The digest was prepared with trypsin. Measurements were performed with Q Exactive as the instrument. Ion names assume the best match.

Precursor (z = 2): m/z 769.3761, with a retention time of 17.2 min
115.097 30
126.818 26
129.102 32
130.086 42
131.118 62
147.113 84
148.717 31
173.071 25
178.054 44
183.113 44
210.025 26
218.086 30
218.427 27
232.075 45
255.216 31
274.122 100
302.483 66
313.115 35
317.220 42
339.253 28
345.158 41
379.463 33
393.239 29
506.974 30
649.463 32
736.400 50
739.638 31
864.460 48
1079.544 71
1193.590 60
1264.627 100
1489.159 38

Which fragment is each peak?
y1 147.11; y3 317.22; y6 736.40; y7 864.46; y9 1079.54; y10 1193.59; y11 1264.63; b2 274.12; b3 345.16; y1-H2O 129.10; y1-NH3 130.09; int. C[+57.0215]A 232.08

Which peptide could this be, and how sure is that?
IC[+57.0215]ANSQQYQQAVK 99%

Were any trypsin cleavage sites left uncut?
No missed cleavages.